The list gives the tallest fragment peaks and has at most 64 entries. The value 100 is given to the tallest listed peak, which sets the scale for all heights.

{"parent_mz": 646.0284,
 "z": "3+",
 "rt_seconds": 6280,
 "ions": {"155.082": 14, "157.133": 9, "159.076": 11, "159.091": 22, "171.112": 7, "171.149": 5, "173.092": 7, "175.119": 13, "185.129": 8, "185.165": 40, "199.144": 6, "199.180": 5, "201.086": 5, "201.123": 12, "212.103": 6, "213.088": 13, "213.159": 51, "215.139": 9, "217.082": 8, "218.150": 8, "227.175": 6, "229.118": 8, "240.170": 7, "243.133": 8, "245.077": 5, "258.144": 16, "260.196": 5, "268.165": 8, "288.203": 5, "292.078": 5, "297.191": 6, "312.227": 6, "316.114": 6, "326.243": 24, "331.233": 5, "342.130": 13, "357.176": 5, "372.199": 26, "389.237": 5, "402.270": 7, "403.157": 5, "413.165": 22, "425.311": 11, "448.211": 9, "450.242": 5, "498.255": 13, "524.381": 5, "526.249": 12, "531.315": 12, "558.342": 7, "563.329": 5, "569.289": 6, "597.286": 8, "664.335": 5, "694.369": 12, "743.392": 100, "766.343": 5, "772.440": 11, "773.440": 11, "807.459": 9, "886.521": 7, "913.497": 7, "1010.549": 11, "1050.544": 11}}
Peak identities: {"218.150": "y2", "331.233": "y3", "402.270": "y4", "531.315": "y5", "743.392": "y7", "372.199": "y7 2+", "913.497": "y9", "1010.549": "y10", "213.159": "b2", "326.243": "b3", "425.311": "b4", "524.381": "b5", "201.123": "y2-NH3", "1050.544": "y11-NH3", "185.165": "a2", "155.082": "int. GP", "157.133": "int. AL-CO", "159.076": "int. TG", "171.112": "int. GI", "171.149": "int. VV-CO", "173.092": "int. EA-CO", "185.129": "int. AL", "199.144": "int. VV", "199.180": "int. LI-CO", "201.086": "int. EA", "212.103": "int. GPG", "213.088": "int. PD", "217.082": "int. DT", "227.175": "int. LI", "229.118": "int. VE", "245.077": "int. ED", "268.165": "int. PGI", "312.227": "int. IVV", "316.114": "int. DEA", "342.130": "int. PDE", "413.165": "int. PDEA", "526.249": "int. PDEAL", "597.286": "int. PDEALA"}
Candidates, best first: {"VLIVVEDTGPGIPDEALAK": "very high, 99%"}
Chemical formula: C87H146N20O29
Theoretical neutral mass: 1935.0565 Da
Mass error: +3.6 ppm
Intensity explained: 71%
Backbone bonds with an ion: 11 of 18
Organism: Ruegeria pomeroyi
Precursor neutral mass: 1935.063 Da
Order not shown by the fragments: V1-L2, E6-G9, G11-I12, P13-D14, A18-K19

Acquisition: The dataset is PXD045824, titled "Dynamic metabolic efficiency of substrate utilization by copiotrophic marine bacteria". Organisms in this study: Alteromonas macleodii and Ruegeria pomeroyi DSS-3. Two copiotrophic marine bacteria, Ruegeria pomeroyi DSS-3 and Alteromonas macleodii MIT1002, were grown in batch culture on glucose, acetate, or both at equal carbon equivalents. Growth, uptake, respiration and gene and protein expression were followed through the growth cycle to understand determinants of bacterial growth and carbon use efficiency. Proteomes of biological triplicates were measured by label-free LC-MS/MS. Recorded for this sample: strain: DSS-3; material: cells; medium: acetate. Digest: trypsin. Instrument: Orbitrap Fusion.